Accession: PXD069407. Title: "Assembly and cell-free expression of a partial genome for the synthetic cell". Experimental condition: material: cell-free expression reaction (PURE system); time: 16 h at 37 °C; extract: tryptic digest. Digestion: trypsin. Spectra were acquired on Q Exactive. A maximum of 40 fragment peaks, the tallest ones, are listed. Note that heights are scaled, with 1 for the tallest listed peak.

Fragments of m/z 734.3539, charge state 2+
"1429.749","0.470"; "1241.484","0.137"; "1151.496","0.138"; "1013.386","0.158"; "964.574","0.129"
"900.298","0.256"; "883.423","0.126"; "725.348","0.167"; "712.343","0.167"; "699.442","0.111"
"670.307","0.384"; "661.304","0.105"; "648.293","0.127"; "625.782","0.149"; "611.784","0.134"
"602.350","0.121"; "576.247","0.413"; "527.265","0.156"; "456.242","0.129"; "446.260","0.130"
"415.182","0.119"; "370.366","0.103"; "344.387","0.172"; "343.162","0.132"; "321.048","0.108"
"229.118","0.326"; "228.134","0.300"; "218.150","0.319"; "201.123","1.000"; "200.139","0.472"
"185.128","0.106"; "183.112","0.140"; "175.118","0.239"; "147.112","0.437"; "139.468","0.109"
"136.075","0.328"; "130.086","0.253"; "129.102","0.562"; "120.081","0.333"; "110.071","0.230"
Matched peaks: nothing assigned
Candidate sequences: unassigned
Measured neutral mass: 1466.693 Da